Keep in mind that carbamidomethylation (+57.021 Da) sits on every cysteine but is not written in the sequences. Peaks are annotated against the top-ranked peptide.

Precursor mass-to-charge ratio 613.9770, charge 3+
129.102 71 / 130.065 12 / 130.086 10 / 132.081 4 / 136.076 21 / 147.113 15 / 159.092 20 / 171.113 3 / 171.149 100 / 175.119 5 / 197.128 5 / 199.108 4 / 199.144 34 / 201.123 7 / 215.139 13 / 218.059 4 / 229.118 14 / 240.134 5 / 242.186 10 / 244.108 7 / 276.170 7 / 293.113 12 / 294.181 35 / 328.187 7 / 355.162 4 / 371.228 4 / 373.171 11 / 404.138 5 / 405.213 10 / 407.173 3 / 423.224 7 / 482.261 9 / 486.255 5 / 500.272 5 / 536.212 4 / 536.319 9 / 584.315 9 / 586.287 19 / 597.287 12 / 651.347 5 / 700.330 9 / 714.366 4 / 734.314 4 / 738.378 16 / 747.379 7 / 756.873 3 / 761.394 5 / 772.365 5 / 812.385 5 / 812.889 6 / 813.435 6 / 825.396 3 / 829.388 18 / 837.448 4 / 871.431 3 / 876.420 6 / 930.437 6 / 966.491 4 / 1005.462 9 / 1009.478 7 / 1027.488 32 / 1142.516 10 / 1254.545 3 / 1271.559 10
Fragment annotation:
mz,ion
129.10,y1-H2O
130.09,y1-NH3
136.08,imm Y
147.11,y1
159.09,imm W
171.11,internal PT-CO
171.15,a2
199.11,internal PT
199.14,b2
201.12,internal VE-CO
229.12,internal VE
242.19,internal LK
244.11,internal GW
276.17,y2-H2O
293.11,internal YE
294.18,y2
328.19,b3
355.16,internal KED-H2O
371.23,internal ELK
373.17,internal KED
405.21,y3-H2O
407.17,internal GWY
423.22,y3
486.26,internal LKED
500.27,internal ELKE
536.21,internal GWYE
586.29,y4
700.33,y11(2+)
734.31,internal PTGWYE
756.87,y12(2+)
772.37,y5
812.39,y13-H2O(2+)
812.89,y13-H2O(2+)+i
813.44,b7
829.39,y6
930.44,y7
1009.48,y8-H2O
1027.49,y8
1142.52,y9
1271.56,y10
Candidates:
1. VVELKEDPTGWYEFK - 0.99
Elemental formula: C87H126N18O26
Calculated mass: 1838.9091 Da
Share of listed intensity explained: 78%
Bonds covered: 13 of 14
Protein match: Glutathione synthetase (gshB, B6EMV4)
Taxon: Aliivibrio salmonicida
Measured neutral mass: 1838.909 Da
Order taken from the database: none

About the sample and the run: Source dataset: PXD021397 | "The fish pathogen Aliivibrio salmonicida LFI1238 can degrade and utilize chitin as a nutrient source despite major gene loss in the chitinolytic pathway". organism=Aliivibrio salmonicida LFI1238. Sample conditions: strain: LFI1238; medium: minimal medium with 1% beta-chitin as sole carbon source; time: mid-exponential phase. Proteins were digested with trypsin. Data were collected with HCD fragmentation on Q Exactive.